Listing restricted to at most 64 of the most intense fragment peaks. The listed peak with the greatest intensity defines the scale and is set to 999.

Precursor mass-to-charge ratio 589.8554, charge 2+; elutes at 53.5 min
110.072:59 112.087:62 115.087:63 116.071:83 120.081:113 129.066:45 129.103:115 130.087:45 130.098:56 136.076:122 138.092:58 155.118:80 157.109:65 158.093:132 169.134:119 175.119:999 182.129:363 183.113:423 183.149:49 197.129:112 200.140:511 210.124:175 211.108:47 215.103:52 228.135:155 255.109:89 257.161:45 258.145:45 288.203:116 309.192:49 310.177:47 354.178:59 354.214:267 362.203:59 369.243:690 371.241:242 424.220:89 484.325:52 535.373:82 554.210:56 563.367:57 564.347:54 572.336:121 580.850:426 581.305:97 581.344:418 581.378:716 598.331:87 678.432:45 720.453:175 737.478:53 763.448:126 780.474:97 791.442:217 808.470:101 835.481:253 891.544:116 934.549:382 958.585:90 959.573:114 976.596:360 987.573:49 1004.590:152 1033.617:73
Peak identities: 175.12: y1; 371.24: y3; 484.33: y4; 581.38: y5; 737.48: y6; 369.24: y6 2+; 228.14: b2; 598.33: b5; 808.47: b7; 1004.59: b9; 157.11: y1-H2O; 158.09: y1-NH3; 257.16: y2-NH3; 354.21: y3-NH3; 564.35: y5-NH3; 720.45: y6-NH3; 835.48: y7-NH3; 934.55: y8-NH3; 1033.62: y9-NH3; 210.12: b2-H2O; 211.11: b2-NH3; 309.19: b3-H2O; 310.18: b3-NH3; 424.22: b4-H2O; 581.31: b5-NH3; 791.44: b7-NH3; 987.57: b9-NH3; 200.14: a2; 780.47: a7; 976.60: a9; 580.85: precursor-H2O 2+; 581.34: precursor-NH3 2+; 169.13: PV-CO internal; 197.13: PV internal; 215.10: VD internal; 112.09: immonium R-NH3
Suggested sequence: QVVDRPLPVR, probability 99%
Intensity explained: 73% | Bonds covered: 6 of 9 | Protein: Fatty acid synthase (Fasn, P19096) | Termini: one end was not made by the enzyme

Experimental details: The origin of the sample is Mus musculus. Conditions of this sample: strain: C57BL/6J; material: isolated lung alveolar type 2 cells; genotype: wild type (WT/CreERT). For digestion, trypsin was used. Instrument used: Q Exactive HF. Fragmentation used: HCD.